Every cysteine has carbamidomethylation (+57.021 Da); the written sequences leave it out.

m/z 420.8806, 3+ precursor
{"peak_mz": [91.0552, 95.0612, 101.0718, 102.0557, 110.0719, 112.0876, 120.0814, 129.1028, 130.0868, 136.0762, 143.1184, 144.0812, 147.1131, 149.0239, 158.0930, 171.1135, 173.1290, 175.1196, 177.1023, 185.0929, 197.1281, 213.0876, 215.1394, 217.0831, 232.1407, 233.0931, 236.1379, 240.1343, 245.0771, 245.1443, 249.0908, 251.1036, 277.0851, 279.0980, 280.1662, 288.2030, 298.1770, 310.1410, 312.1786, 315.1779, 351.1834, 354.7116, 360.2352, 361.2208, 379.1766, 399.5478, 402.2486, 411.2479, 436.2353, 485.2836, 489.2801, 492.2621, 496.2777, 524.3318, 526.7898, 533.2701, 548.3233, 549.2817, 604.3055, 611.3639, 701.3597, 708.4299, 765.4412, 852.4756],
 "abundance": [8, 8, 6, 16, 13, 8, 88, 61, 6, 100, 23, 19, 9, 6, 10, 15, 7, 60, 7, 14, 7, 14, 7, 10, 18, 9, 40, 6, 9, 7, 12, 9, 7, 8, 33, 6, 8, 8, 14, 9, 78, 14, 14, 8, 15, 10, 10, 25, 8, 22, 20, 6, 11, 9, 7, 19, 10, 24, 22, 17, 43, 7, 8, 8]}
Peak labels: 175.1196 [y1 +R], 232.1407 [y2 +G], 360.2352 [y3 +K], 489.2801 [y4 +E], 245.1443 [y4++], 604.3055 [y5 +D], 701.3597 [y6 +P], 351.1834 [y6++], 436.2353 [y8++ +GL], 277.0851 [b2 +M[+15.9949]E], 158.0930 [y1-NH3], 236.1379 [y4-H2O++], 213.0876 [b2-CH4SO], 496.2777 [b5-CH4SO], 249.0908 [a2], 399.5478 [prec-CH4SO+++], 102.0557 [imm. E], 112.0876 [imm. R-NH3]
Peptide: M[+15.9949]EIGLPDEKGR
Certainty: 99%
PTMs: oxidation on M1
Chemical formula: C52H89N15O19S
Backbone bonds with an ion: 8 of 10
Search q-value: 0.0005

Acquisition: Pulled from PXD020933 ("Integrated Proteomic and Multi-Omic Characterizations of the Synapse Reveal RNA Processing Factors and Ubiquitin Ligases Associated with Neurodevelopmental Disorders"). The study covers Homo sapiens and Mus musculus. Experimental condition: material: cortex; genotype: wild type; treatment: immunoprecipitation with anti-CUL3; time: adult; extract: immunoprecipitate. Proteolysis: trypsin. Fragmentation by HCD; spectra measured on Q Exactive.